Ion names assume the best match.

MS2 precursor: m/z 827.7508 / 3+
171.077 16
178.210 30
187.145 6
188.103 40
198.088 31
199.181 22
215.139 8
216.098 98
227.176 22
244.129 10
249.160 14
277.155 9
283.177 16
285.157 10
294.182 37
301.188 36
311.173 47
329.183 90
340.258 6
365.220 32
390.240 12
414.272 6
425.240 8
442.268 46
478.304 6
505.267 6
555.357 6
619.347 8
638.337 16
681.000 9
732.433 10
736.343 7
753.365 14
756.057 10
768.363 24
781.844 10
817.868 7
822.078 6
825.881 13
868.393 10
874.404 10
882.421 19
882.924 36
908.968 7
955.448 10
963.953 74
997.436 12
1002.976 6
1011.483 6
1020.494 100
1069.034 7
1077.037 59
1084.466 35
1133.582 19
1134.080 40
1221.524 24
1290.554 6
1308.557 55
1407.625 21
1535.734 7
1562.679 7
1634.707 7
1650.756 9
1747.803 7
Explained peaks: 294.182 -> y2 +FK, 365.220 -> y3 +A, 478.304 -> y4 +I, 638.337 -> y5 +C(cam), 753.365 -> y6 +D, 868.393 -> y7 +D, 997.436 -> y8 +E, 1084.466 -> y9 +S, 1221.524 -> y10 +H, 1308.557 -> y11 +S, 1407.625 -> y12 +V, 1535.734 -> y13 +K, 768.363 -> y13²⁺, 1650.756 -> y14 +D, 825.881 -> y14²⁺, 882.421 -> y15²⁺ +L, 963.953 -> y16²⁺ +Y, 1020.494 -> y17²⁺ +I, 1077.037 -> y18²⁺ +I, 1133.582 -> y19²⁺ +L, 756.057 -> y19³⁺, 216.098 -> b2 +NT, 329.183 -> b3 +L, 442.268 -> b4 +I, 555.357 -> b5 +I, 277.155 -> y2-NH3, 736.343 -> y6-NH3, 1290.554 -> y11-H2O, 955.448 -> y16-NH3²⁺, 1011.483 -> y17-H2O²⁺, 198.088 -> b2-H2O, 311.173 -> b3-H2O, 425.240 -> b4-NH3, 188.103 -> a2, 301.188 -> a3, 414.272 -> a4, 822.078 -> precursor-NH3³⁺, 187.145 -> internal TL-CO, 199.181 -> internal LI-CO, 215.139 -> internal TL, 227.176 -> internal LI, 244.129 -> internal DK, 390.240 -> internal IIY, 505.267 -> internal IYLD, 882.924 -> y15²⁺ iso1, 1134.080 -> y19²⁺ iso1
Top hit: NTLIIYLDKVSHSEDDC(cam)IAFK
Estimated probability: 99%
Elemental formula: C110H173N27O36S | Precursor mass error: +2.0 ppm | Matched intensity: 87% | Backbone bonds with an ion: 18 of 20 | Observed mass: 2480.231 Da | Order not shown by the fragments: N1-T2, F20-K21

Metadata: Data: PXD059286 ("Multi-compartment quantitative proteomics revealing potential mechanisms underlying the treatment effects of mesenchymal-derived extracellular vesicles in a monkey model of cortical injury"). Sample organism: Macaca mulatta. Conditions of this sample: material: depleted plasma; health: cortical injury of primary motor cortex; time: 14 days after injury (before second infusion). Digested with trypsin. Peptides were fragmented with HCD and the spectra were recorded on Orbitrap Fusion Lumos.